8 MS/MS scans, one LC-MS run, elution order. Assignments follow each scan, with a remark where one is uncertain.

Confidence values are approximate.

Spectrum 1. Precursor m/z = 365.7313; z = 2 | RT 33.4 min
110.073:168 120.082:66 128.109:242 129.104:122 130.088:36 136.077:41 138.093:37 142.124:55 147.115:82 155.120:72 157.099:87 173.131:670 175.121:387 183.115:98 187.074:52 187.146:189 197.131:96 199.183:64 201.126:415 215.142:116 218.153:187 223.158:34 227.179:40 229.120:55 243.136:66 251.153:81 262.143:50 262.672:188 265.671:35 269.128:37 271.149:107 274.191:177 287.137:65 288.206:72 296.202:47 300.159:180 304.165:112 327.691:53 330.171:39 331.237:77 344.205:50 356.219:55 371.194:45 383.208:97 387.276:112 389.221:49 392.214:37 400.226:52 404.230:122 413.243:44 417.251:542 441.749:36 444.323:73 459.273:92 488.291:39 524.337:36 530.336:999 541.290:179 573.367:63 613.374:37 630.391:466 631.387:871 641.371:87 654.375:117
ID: VTIAGAAK
Posterior probability: 0.85
Not ruled out: other - 0.15
Precursor error: +13.1 ppm
Bond coverage: 5 of 7
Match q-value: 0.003
Ions assigned: 147.12 y1 +K, 218.15 y2 +A, 417.25 y5 +AGA, 530.34 y6 +I, 265.67 y6++, 631.39 y7 +T, 201.13 b2 +VT, 129.10 y1-H2O, 130.09 y1-NH3, 400.23 y5-NH3, 613.37 y7-H2O, 183.12 b2-H2O, 296.20 b3-H2O, 173.13 a2, 187.15 internal-TI-CO, 197.13 internal-TI-H2O, 215.14 internal-TI

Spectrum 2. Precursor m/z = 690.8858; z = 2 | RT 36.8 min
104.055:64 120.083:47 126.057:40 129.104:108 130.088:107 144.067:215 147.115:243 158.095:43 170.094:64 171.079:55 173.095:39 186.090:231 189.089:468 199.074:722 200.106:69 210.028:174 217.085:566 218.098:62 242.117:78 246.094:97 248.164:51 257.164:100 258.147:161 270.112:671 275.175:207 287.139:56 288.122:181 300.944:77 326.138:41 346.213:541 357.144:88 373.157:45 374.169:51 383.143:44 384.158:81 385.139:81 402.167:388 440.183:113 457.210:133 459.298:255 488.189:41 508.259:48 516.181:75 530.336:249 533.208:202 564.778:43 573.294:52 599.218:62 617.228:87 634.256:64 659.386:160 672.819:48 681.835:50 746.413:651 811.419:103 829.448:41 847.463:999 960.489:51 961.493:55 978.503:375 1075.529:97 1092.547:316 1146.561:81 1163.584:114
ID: unassigned

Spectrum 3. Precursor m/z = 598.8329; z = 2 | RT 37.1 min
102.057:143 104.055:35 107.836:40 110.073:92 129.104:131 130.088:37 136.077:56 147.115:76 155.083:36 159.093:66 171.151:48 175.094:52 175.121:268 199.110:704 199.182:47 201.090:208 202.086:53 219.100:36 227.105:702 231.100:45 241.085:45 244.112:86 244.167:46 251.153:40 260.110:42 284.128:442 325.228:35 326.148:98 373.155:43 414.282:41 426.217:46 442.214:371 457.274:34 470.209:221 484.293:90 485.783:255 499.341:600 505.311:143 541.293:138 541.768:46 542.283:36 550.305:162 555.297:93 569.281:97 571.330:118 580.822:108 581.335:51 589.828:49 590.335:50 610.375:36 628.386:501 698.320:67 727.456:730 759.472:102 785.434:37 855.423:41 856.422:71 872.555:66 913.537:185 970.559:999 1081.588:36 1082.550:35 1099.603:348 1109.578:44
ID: not identified

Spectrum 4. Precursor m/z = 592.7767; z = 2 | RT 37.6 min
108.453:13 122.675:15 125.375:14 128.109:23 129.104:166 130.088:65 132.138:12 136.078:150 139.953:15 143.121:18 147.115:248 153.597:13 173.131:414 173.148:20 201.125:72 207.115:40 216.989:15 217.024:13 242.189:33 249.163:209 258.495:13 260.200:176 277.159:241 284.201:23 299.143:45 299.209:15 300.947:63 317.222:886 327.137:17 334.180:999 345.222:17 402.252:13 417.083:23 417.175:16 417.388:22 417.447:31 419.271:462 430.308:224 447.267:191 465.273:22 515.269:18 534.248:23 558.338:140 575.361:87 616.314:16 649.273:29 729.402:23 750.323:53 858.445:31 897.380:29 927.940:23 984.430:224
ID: SISFTDEEEK
Posterior probability: 0.95
Precursor error: +12.1 ppm
Bond coverage: 6 of 9
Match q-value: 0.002
Ions assigned: 147.12 y1 +K, 534.25 y4 +EEE, 649.27 y5 +D, 750.32 y6 +T, 897.38 y7 +F, 984.43 y8 +S, 201.13 b2 +SI, 129.10 y1-H2O, 130.09 y1-NH3, 173.13 a2

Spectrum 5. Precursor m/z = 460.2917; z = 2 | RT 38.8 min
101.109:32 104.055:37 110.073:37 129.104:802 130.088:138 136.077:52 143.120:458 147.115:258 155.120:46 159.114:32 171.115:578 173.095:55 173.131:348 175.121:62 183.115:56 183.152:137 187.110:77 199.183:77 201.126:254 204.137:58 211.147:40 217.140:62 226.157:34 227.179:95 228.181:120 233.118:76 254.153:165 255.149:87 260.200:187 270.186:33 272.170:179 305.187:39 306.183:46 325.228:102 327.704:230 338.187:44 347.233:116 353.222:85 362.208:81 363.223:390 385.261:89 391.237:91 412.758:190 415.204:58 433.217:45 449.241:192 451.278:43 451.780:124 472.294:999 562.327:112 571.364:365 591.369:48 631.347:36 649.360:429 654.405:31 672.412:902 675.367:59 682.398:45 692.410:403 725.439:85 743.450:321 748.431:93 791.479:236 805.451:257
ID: KVTMLSLK
Posterior probability: 0.85
Not ruled out: other - 0.15
Precursor error: +12.6 ppm
Bond coverage: 5 of 7
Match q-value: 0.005
Ions assigned: 147.12 y1 +K, 260.20 y2 +L, 347.23 y3 +S, 692.41 y6 +TML, 791.48 y7 +V, 129.10 y1-H2O, 130.09 y1-NH3, 211.15 b2-NH3, 101.11 a1, 451.78 precursor-NH3++, 104.06 imm. M
Looks chimeric with: LGVSLSGTGK (2+), giving 171.12 b2, 204.14 y2, 270.19 b3, 305.19 y3, 362.21 y4, 449.24 y5, 562.33 y6, 649.36 y7, 748.43 y8, 805.45 y9

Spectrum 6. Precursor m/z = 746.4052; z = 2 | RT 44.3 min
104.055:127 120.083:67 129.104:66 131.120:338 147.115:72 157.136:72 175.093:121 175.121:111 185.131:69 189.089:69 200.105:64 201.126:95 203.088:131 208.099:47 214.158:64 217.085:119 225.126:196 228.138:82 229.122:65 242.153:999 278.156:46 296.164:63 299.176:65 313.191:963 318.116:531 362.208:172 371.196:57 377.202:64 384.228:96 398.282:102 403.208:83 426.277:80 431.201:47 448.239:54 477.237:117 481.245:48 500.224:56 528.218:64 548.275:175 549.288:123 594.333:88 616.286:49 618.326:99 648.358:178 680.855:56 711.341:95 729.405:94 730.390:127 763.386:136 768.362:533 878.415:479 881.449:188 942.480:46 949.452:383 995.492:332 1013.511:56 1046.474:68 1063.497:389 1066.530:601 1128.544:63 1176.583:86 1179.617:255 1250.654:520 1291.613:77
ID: unassigned

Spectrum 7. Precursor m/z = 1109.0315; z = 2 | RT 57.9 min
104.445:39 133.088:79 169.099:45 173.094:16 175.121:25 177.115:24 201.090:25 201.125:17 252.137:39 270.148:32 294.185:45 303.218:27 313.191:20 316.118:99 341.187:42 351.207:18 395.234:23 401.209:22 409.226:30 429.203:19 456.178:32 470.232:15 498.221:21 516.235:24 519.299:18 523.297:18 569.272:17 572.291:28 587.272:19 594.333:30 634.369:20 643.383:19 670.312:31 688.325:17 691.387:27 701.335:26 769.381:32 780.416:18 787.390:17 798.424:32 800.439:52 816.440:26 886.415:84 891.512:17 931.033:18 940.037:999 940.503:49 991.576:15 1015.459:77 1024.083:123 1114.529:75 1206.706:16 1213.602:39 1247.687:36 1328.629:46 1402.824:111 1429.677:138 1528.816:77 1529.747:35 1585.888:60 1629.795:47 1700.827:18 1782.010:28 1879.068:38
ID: not identified

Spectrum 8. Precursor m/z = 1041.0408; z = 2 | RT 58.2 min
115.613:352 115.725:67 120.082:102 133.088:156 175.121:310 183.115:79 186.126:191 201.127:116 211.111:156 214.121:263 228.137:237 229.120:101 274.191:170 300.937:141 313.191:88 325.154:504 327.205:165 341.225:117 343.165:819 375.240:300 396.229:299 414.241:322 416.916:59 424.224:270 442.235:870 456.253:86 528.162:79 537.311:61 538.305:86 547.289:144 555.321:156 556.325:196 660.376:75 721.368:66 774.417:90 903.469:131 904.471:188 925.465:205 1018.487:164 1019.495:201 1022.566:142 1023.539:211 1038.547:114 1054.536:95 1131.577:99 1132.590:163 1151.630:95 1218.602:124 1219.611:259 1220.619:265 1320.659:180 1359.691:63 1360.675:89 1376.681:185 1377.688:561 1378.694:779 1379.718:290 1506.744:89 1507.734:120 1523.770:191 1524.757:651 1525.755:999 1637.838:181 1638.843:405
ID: not identified

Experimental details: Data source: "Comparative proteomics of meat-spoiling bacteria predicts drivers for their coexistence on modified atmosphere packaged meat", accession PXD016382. Sample details: material: bacterial cells; medium: meat simulation medium; time: exponential growth phase. Cleavage enzyme: trypsin. Run on Q Exactive HF-X, fragmented with HCD.